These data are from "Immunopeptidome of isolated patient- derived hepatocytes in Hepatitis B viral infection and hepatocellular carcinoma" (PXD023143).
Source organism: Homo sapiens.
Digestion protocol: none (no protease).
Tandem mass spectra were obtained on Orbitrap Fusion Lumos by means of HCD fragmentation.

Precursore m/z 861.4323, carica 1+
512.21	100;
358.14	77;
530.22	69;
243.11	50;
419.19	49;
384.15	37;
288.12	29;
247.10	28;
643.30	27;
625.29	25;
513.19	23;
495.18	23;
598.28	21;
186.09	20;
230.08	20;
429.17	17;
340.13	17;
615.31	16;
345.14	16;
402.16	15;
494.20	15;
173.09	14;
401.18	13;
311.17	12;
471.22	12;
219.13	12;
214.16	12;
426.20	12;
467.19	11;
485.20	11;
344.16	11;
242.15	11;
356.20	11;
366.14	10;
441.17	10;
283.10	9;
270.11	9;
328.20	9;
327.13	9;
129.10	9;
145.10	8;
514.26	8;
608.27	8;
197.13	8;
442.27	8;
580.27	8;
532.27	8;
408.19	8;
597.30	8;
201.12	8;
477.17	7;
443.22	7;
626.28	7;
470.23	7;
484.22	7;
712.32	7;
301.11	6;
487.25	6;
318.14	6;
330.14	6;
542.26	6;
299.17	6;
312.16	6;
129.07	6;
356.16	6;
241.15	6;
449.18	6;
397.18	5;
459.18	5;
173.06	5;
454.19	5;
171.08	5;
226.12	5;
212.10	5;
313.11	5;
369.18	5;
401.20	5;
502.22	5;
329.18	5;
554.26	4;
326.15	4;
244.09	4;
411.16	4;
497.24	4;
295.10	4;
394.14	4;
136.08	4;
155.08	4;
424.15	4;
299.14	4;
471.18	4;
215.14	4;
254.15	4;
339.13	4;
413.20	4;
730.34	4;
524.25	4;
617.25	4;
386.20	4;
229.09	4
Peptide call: TADGGQISL
Probability: 99%
Molecular formula: C35H60N10O15 | Theoretical neutral mass: 860.4240 Da | Precursor error: +1.2 ppm | Backbone bonds with an ion: 7 of 8 | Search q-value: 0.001 | From protein: Phospholipase ABHD3 (ABHD3, Q8WU67) | Protein positions: 114-122 | Organism: Homo sapiens | Precursor neutral mass: 860.425 Da | Order not fixed by the main ion series: T1-A2
Peaks accounted for: 512.21 b6-H2O, 358.14 int DGGQ, 530.22 b6, 243.11 int GGQ, 384.15 b5-H2O, 288.12 b3, 643.30 b7, 625.29 b7-H2O, 513.19 b6-NH3, 230.08 int DGG, 615.31 a7, 345.14 b4, 402.16 b5, 173.09 b2, 311.17 int QIS-H2O, 219.13 y2, 356.20 int GGQI, 327.13 b4-H2O, 145.10 a2, 442.27 y4-H2O, 201.12 y2-H2O, 626.28 b7-NH3, 712.32 b8-H2O, 301.11 int ADGG, 299.17 int GQI, 502.22 a6, 329.18 int QIS, 244.09 int ADG, 730.34 b8, 386.20 int GQIS